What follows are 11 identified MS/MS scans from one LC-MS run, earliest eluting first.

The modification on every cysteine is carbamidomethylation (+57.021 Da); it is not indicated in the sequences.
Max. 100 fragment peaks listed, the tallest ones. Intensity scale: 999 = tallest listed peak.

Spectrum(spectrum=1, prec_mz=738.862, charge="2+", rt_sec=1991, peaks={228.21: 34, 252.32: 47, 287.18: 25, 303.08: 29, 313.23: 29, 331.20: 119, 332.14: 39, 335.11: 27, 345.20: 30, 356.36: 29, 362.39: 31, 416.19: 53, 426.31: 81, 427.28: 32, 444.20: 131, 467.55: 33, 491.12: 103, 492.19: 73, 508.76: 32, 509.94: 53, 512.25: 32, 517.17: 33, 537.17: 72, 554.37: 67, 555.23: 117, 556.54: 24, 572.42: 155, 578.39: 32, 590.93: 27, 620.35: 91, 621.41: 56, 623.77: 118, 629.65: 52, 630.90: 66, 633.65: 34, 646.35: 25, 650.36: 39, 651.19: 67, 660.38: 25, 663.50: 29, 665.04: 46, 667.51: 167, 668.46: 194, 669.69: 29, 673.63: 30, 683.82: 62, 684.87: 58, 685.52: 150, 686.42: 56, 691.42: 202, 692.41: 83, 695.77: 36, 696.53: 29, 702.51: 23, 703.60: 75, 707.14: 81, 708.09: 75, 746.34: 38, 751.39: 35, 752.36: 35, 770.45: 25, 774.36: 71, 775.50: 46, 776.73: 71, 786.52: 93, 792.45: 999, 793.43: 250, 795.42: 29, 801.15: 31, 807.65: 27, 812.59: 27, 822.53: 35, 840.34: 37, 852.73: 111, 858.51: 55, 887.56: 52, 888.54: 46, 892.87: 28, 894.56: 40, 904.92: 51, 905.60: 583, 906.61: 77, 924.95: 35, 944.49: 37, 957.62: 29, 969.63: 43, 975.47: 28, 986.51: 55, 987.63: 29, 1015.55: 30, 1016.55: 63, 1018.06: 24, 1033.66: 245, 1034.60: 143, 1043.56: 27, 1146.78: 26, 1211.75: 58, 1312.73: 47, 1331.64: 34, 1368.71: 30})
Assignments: {"362.39": "y3", "491.12": "y4", "620.35": "y5", "691.42": "y6", "792.45": "y7", "905.60": "y8", "1033.66": "y9", "1146.78": "y10", "331.20": "b3", "444.20": "b4", "572.42": "b5", "685.52": "b6", "786.52": "b7", "986.51": "b9", "774.36": "y7-H2O", "887.56": "y8-H2O", "1015.55": "y9-H2O", "1016.55": "y9-NH3", "313.23": "b3-H2O", "426.31": "b4-H2O", "554.37": "b5-H2O", "555.23": "b5-NH3", "667.51": "b6-H2O", "668.46": "b6-NH3", "969.63": "b9-NH3", "1312.73": "b12-H2O", "686.42": "b6 13C", "692.41": "y6 13C", "793.43": "y7 13C", "906.61": "y8 13C", "987.63": "b9 13C", "1034.60": "y9 13C"}
Ranking:
1. TDNLQITAEESQK, 0.99
Elemental formula: C60H101N17O26

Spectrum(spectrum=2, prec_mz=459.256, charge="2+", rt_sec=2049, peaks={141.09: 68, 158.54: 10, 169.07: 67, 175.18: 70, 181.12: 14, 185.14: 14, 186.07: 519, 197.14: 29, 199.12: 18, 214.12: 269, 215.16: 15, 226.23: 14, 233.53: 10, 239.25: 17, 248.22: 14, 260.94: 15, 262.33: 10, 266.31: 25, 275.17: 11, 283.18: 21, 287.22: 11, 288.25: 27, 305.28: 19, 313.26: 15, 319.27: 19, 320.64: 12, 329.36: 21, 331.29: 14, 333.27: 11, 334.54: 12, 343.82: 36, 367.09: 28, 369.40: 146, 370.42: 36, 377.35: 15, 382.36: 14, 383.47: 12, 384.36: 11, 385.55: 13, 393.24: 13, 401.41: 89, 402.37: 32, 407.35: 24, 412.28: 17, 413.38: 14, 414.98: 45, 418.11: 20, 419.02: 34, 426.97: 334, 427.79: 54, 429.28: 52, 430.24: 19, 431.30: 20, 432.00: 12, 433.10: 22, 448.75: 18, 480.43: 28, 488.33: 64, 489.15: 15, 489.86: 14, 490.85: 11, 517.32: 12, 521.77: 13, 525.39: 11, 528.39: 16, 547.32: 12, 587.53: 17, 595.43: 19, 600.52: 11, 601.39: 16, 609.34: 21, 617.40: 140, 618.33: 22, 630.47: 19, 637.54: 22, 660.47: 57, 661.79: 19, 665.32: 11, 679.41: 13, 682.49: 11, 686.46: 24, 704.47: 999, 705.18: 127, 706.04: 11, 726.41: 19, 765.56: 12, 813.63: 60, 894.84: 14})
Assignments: {"175.18": "y1", "288.25": "y2", "401.41": "y3", "488.33": "y4", "617.40": "y5", "704.47": "y6", "214.12": "b2", "686.46": "y6-H2O", "197.14": "b2-NH3", "283.18": "b3-H2O", "186.07": "a2", "489.15": "y4 13C", "618.33": "y5 13C"}
Ranking:
1. NVSESLLR, 0.99
Elemental formula: C38H68N12O14

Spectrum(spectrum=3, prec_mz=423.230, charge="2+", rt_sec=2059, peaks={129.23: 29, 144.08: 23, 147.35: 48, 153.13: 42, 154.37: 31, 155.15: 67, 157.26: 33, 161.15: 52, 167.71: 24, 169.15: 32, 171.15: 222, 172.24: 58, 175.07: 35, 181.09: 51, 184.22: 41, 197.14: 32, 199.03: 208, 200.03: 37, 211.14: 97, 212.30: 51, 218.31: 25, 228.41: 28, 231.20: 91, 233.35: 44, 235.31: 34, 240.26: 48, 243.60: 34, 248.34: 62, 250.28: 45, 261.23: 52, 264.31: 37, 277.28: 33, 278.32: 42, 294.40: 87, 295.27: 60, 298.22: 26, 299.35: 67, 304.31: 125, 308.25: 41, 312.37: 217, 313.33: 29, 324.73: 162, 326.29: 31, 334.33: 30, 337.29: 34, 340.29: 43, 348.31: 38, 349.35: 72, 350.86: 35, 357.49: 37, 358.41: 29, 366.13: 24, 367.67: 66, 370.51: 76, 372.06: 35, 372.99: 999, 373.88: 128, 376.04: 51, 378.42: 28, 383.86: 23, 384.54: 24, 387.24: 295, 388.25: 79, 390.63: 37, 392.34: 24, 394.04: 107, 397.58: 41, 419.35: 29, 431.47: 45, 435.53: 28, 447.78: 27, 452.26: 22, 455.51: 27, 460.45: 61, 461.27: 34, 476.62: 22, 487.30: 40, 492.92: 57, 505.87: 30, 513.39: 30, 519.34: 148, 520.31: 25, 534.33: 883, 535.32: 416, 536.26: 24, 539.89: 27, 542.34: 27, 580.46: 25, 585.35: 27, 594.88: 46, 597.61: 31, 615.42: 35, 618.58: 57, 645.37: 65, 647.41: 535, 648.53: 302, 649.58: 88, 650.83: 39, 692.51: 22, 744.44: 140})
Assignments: {"231.20": "y2", "387.24": "y3", "534.33": "y4", "647.41": "y5", "744.44": "y6", "372.99": "y6++", "199.03": "b2", "312.37": "b3", "615.42": "b5", "171.15": "a2", "388.25": "y3 13C", "535.32": "y4 13C"}
Ranking:
1. TPIFRPD, 0.99
Elemental formula: C39H60N10O11 | Taxon: Sus scrofa

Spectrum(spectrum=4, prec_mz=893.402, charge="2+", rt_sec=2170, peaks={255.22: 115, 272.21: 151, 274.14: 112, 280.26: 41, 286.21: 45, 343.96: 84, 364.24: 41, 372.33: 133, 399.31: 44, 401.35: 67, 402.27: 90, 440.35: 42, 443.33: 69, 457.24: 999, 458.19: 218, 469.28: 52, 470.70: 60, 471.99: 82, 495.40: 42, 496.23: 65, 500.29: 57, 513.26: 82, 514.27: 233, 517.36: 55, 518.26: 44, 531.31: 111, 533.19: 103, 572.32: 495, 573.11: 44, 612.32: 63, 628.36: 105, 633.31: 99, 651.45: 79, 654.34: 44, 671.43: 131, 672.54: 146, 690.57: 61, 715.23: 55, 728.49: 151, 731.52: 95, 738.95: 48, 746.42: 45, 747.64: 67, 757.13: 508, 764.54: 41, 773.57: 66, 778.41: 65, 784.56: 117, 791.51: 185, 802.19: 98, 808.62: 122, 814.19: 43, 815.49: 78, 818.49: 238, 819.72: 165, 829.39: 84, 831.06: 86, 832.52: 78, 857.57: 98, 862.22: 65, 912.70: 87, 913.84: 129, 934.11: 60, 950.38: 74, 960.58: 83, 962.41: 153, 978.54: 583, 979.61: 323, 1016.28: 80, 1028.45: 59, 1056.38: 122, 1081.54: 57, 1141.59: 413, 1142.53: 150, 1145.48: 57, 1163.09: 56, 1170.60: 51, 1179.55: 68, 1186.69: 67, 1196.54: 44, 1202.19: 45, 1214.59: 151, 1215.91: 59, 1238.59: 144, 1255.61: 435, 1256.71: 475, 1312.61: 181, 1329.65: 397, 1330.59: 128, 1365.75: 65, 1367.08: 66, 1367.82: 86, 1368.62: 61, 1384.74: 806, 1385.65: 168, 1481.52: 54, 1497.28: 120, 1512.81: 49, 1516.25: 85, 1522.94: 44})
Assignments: {"272.21": "y2", "457.24": "y4", "572.32": "y5", "671.43": "y6", "818.49": "y7", "978.54": "y8", "1141.59": "y9", "1255.61": "y10", "1384.74": "y11", "1512.81": "y12", "757.13": "y12++", "274.14": "b2", "402.27": "b3", "531.31": "b4", "1214.59": "b9", "1329.65": "b10", "255.22": "y2-NH3", "440.35": "y4-NH3", "654.34": "y6-NH3", "960.58": "y8-H2O", "1238.59": "y10-NH3", "513.26": "b4-H2O", "514.27": "b4-NH3", "628.36": "b5-NH3", "791.51": "b6-NH3", "950.38": "b7-H2O", "1196.54": "b9-H2O", "1312.61": "b10-NH3", "1186.69": "a9", "458.19": "y4 13C", "979.61": "y8 13C", "1142.53": "y9 13C", "1330.59": "b10 13C", "1385.65": "y11 13C"}
Ranking:
1. CIKENYCFVDGQPR, 0.99
Elemental formula: C76H116N22O24S2

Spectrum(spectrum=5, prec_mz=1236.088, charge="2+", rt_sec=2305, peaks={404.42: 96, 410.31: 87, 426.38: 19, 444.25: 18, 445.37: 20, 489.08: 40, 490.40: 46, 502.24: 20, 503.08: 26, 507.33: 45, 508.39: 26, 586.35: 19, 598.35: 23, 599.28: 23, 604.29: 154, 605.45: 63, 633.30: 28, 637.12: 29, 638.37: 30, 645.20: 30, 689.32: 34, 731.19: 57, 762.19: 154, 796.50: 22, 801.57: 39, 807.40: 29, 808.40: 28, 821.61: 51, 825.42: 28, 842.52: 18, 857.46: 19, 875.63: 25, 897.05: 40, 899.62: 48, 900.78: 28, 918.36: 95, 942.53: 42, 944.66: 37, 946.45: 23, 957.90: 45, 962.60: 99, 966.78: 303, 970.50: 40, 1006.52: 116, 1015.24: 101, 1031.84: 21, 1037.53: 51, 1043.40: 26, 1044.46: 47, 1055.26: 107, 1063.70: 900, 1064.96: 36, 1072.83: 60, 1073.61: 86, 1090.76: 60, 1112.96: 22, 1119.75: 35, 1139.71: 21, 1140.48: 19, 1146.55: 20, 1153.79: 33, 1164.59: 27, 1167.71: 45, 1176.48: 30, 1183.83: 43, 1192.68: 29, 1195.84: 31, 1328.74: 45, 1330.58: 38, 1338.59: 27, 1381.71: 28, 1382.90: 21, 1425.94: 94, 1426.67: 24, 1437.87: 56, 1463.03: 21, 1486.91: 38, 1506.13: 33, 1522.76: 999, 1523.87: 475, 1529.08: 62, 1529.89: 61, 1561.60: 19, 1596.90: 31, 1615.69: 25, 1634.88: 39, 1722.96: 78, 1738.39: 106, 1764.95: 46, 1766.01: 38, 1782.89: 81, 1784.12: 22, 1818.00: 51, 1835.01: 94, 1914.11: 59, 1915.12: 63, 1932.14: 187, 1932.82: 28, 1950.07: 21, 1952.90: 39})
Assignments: {"404.42": "y3", "689.32": "y6", "875.63": "y8", "962.60": "y9", "1090.76": "y10", "1328.74": "y12", "1425.94": "y13", "1522.76": "y14", "762.19": "y14++", "1835.01": "y17", "918.36": "y17++", "1932.14": "y18", "966.78": "y18++", "1015.24": "y19++", "1063.70": "y20++", "821.61": "b8", "1381.71": "b13", "1596.90": "b15", "1782.89": "b17", "944.66": "y9-H2O", "1073.61": "y10-NH3", "1818.00": "y17-NH3", "1914.11": "y18-H2O", "1764.95": "b17-H2O", "1382.90": "b13 13C", "1523.87": "y14 13C"}
Ranking:
1. [Acetyl]-SSEPPPPSQPPTHQSSVGLDTQR, 0.99
Elemental formula: C104H163N31O39 | Taxon: Sus scrofa

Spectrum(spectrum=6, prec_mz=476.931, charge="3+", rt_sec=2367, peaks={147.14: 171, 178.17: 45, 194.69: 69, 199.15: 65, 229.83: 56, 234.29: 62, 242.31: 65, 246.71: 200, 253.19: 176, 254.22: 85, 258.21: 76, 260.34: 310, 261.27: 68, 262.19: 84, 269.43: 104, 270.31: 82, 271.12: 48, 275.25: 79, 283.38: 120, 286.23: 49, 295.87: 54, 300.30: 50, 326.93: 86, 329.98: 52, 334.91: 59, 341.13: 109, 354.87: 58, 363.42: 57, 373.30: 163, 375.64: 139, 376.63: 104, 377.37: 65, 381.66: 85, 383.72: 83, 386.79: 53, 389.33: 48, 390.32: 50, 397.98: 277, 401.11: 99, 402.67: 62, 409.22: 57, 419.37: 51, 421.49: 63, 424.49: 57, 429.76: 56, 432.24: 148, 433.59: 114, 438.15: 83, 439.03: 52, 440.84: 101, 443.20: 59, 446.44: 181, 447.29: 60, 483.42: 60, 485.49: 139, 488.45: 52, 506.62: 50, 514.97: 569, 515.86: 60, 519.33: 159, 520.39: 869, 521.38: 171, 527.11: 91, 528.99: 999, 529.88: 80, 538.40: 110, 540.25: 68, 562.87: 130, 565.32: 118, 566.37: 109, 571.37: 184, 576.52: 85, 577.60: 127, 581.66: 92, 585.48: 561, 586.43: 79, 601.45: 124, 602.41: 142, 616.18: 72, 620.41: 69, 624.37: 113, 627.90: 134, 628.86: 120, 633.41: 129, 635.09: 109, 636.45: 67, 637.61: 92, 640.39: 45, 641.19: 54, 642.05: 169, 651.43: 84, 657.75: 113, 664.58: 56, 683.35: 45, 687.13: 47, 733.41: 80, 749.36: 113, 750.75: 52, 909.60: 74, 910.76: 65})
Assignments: {"147.14": "y1", "260.34": "y2", "373.30": "y3", "749.36": "y6", "397.98": "b6++", "528.99": "b8++", "585.48": "b9++", "642.05": "b10++", "514.97": "y8-H2O++", "253.19": "b2-NH3", "576.52": "b9-H2O++", "446.44": "b7-H2O++ or y7-H2O++", "520.39": "y4 or b4"}
Ranking:
1. LRIHCNDFLIK, 0.99
Elemental formula: C64H105N19O16S | Taxon: Sus scrofa

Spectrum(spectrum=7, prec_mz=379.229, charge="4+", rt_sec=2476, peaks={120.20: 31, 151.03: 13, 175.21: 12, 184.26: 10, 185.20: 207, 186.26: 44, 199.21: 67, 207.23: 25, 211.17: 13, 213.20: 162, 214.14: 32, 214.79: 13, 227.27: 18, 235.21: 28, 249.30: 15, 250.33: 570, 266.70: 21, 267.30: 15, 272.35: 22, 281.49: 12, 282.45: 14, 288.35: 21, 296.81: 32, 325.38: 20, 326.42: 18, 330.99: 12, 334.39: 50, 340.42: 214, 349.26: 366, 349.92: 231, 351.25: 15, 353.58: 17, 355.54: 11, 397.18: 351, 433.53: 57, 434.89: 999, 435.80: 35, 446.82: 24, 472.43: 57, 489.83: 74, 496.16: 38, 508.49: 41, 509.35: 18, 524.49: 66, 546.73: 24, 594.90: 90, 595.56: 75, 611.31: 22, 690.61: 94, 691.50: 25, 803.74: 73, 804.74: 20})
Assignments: {"272.35": "y2", "250.33": "y4++", "489.83": "y8++", "594.90": "y10++", "397.18": "y10+++", "434.89": "y11+++", "213.20": "b2", "325.38": "b6++", "185.20": "a2"}
Ranking:
1. VLLPLLHNDARPR, 0.99
Elemental formula: C68H116N22O17

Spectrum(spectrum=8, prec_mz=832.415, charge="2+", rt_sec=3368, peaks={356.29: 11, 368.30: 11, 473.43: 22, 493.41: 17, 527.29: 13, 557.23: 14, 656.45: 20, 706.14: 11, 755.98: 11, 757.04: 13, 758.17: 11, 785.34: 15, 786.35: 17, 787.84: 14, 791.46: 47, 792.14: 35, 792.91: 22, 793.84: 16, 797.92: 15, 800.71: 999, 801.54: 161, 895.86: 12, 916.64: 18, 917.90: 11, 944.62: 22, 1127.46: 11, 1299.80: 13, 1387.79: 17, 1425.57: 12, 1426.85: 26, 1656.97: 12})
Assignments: {"473.43": "y4"}
Ranking:
1. GRSPEEIFQM[Oxidation]ALNR, 0.90
Elemental formula: C70H114N22O23S | Taxon: Sus scrofa

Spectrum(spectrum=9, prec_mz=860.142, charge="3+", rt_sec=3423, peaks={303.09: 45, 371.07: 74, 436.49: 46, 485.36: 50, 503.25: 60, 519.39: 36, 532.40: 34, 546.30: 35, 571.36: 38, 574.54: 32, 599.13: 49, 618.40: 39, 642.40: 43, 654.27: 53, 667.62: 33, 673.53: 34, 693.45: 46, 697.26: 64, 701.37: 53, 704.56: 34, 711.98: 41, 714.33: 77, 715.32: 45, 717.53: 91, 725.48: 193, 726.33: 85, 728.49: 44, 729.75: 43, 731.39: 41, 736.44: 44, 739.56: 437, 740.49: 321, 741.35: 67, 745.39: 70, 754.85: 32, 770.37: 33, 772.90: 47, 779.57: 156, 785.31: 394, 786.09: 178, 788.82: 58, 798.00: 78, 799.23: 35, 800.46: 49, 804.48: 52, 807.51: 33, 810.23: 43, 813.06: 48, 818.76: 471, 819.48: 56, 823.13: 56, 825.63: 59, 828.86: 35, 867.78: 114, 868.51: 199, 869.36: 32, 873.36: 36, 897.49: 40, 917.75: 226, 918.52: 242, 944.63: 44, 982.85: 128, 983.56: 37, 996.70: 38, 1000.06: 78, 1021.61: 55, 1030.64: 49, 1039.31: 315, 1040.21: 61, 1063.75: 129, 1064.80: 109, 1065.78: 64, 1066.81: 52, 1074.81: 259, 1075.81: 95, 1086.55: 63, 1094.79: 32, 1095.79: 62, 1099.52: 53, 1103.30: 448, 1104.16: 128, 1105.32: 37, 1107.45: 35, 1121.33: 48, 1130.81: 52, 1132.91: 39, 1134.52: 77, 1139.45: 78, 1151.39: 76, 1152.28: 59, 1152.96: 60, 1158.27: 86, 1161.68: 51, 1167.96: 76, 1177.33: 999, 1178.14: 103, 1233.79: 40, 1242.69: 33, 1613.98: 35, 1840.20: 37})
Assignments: {"642.40": "y5", "739.56": "y6", "867.78": "y7", "1063.75": "y9", "697.26": "y12++", "725.48": "y13++", "818.76": "y14++", "917.75": "y16++", "1039.31": "y18++", "1074.81": "y19++", "1103.30": "y20++", "745.39": "b7", "1840.20": "b17", "728.49": "b7-NH3", "1064.80": "y9 13C"}
Ranking:
1. LIFGANEVVWGSNKPVKPPLQER, 0.99
Elemental formula: C119H188N32O32

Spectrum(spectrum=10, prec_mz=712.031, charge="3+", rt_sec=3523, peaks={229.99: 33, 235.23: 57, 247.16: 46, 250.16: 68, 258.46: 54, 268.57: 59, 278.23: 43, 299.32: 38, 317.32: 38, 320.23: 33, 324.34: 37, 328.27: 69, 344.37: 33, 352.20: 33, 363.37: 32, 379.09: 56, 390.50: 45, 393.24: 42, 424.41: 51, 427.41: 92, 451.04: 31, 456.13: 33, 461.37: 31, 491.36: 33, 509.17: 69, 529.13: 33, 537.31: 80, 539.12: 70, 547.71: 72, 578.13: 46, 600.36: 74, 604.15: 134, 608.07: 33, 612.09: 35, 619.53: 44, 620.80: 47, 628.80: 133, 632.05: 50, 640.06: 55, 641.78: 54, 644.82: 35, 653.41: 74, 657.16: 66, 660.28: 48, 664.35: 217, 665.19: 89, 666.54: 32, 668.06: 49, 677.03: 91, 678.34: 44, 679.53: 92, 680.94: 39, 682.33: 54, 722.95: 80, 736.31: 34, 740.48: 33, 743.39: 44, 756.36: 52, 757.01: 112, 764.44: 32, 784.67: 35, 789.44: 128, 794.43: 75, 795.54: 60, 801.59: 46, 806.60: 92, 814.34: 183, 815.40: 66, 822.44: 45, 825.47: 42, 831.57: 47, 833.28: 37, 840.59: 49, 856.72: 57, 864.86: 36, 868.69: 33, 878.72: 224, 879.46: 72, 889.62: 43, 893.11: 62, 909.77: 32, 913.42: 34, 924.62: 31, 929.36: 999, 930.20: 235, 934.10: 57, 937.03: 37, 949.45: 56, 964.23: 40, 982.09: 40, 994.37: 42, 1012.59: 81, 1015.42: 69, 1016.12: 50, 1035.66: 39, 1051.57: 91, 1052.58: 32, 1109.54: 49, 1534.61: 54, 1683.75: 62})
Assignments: {"600.36": "y5", "784.67": "y7", "628.80": "y11++", "664.35": "y12++", "814.34": "y15++", "878.72": "y16++", "929.36": "y17++", "278.23": "b2", "379.09": "b3", "1534.61": "b14", "789.44": "b7-H2O", "250.16": "a2"}
Ranking:
1. NYTEDAIANDNEAIKLAIR, 0.99
Elemental formula: C91H148N26O33

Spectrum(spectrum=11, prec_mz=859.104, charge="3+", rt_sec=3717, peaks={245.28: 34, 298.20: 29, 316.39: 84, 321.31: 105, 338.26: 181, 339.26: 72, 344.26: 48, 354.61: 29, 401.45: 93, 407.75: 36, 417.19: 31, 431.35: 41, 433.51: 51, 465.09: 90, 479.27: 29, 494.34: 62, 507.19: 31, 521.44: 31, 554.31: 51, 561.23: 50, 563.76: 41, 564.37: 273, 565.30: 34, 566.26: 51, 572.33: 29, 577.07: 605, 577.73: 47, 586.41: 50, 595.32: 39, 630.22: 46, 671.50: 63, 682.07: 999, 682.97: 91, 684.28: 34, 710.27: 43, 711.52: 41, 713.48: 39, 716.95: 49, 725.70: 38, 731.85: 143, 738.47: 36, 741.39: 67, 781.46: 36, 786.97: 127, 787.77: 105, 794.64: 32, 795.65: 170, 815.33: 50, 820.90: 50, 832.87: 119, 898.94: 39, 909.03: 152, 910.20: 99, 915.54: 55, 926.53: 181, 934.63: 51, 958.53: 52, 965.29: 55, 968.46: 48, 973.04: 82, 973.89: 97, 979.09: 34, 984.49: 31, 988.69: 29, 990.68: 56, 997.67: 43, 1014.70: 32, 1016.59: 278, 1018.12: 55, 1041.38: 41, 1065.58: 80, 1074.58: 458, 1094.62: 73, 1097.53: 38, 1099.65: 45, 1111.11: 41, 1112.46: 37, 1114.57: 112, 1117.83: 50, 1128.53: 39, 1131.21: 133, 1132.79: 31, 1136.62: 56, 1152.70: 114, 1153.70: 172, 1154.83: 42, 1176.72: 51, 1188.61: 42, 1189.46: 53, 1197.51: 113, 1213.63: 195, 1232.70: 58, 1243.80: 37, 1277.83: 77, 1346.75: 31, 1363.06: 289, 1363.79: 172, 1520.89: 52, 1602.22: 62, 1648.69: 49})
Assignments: {"338.26": "y2", "564.37": "y4", "926.53": "y7", "1152.70": "y9", "577.07": "y9++", "682.07": "y11++", "731.85": "y12++", "795.65": "y13++", "909.03": "y15++", "973.04": "y16++", "1016.59": "y17++", "1114.57": "b10", "1213.63": "b11", "1520.89": "b14", "321.31": "y2-NH3", "298.20": "b3-H2O", "741.39": "b7-H2O", "316.39": "b6++ or b3", "565.30": "y4 13C"}
Ranking:
1. ISDIDSQVQQVPLPESFKPEYR, 0.99
Elemental formula: C115H179N29O38

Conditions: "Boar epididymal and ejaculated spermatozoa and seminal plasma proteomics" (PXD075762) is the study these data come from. Sample origin: Sus scrofa domesticus. Recorded for this sample: strain: Pietrain; material: epididymal spermatozoa; health: mature fertile; fraction: gel band 15; extract: SDS extraction, SDS-PAGE in-gel tryptic digest. Digestion protease: trypsin. Fragmentation: CID; instrument: LTQ Orbitrap Velos. MS2 resolution: low (0.5 m/z tolerance).